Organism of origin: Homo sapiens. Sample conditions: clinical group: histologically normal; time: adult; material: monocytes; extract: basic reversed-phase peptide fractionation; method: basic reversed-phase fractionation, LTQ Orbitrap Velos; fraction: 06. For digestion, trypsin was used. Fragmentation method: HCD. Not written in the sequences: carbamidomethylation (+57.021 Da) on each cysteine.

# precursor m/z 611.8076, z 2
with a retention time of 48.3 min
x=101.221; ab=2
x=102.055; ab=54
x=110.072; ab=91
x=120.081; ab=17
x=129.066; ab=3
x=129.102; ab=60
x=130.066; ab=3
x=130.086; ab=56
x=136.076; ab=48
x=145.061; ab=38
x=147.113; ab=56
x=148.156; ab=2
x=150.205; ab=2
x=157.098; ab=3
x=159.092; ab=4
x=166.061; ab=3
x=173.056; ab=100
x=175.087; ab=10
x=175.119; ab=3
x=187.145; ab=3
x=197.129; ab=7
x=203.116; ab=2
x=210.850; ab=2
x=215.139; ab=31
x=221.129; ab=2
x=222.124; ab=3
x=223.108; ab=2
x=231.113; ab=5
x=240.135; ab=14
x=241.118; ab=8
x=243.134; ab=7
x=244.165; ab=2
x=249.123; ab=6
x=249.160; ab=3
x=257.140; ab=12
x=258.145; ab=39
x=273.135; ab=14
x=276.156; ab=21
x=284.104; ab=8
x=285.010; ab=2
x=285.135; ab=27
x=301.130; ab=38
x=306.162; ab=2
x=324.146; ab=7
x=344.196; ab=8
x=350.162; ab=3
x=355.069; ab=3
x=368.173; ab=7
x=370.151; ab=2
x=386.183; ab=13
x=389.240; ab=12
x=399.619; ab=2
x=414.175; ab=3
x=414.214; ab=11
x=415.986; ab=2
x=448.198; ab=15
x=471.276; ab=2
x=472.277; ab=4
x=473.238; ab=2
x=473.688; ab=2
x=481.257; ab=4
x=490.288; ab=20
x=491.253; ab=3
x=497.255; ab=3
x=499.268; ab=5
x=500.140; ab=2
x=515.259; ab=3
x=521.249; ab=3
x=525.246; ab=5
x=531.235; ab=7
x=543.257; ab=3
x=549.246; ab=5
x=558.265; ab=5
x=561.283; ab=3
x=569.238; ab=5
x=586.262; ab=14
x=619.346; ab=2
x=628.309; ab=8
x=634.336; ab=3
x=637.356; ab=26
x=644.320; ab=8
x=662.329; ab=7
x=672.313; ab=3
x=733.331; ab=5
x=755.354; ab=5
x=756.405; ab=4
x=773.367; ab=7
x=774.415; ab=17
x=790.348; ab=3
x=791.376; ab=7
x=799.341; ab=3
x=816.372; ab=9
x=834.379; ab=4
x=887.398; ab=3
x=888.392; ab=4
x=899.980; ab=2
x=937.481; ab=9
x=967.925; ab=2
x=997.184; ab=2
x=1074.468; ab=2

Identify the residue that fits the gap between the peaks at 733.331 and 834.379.
The gap equals 101.048 and corresponds to threonine (T), which has a residue mass of 101.048.

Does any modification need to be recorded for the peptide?
Yes, it carries carbamylation on the N-terminus.

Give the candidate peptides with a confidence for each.
[+43.0058]-EIYHFTLEK
Probability correct: 99%

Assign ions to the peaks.
147.113 is y1 +K | 276.156 is y2 +E | 389.240 is y3 +L | 490.288 is y4 +T | 637.356 is y5 +F | 774.415 is y6 +H | 937.481 is y7 +Y | 173.056 is b1 +[+43.0058]-E | 586.262 is b4 +IYH | 733.331 is b5 +F | 834.379 is b6 +T | 129.102 is y1-18 | 130.086 is y1-17 | 472.277 is y4-18 | 619.346 is y5-18 | 756.405 is y6-18 | 816.372 is b6-18 | 145.061 is a1 | 258.145 is a2 | 558.265 is a4 | 187.145 is TL-28 internal | 197.129 is TL-18 internal | 215.139 is TL internal | 221.129 is FT-28 internal | 231.113 is FT-18 internal | 243.134 is LE internal | 249.123 is FT internal | 257.140 is HF-28 internal | 273.135 is YH-28 internal | 285.135 is HF internal | 301.130 is YH internal | 368.173 is HFT-18 internal | 386.183 is HFT internal | 414.214 is IYH internal | 448.198 is YHF internal | 491.253 is FTLE internal | 499.268 is HFTL internal | 549.246 is YHFT internal | 561.283 is IYHF internal | 102.055 is Imm-E | 110.072 is Imm-H | 120.081 is Imm-F | 136.076 is Imm-Y

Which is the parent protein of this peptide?
COP9 signalosome complex subunit 4 (COPS4, Q9BT78), residues 83 to 91.